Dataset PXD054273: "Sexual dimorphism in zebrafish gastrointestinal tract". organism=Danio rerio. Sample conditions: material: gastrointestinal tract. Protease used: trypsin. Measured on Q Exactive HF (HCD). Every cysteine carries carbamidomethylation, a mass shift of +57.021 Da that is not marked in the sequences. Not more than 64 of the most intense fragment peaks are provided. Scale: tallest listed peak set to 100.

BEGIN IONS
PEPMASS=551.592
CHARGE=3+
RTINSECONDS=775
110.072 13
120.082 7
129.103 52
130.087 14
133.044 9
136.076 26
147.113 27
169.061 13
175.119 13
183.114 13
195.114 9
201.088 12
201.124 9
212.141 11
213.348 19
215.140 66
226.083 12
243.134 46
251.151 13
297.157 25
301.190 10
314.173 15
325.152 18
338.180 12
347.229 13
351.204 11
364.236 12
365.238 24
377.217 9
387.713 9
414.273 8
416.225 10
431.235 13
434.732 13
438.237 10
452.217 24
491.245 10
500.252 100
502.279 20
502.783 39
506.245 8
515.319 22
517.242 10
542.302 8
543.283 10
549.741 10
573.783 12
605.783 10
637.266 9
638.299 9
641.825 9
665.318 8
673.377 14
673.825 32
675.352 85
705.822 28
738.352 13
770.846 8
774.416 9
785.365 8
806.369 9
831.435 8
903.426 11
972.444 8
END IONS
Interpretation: LEAEIANM(ox)KDEM(ox)AR
Confidence: highly likely
PTMs: oxidation on M8 and oxidation on M12
Elemental formula: C66H113N19O26S2
Calculated mass: 1651.7546 Da
Intensity explained: 29%
Cleavages seen: 5 of 13
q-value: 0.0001
Species: Danio rerio
Measured neutral mass: 1651.754 Da
Order not shown by the fragments: L1-E2, I5-K9, D10-A13
Fragment annotation:
175.119,y1+
215.140,a2+
243.134,b2+
314.173,b3+
500.252,b9-NH3++
573.783,y10-CH4SO++
605.783,y10++
637.266,y5+
673.825,y12-CH4SO++
705.822,y12++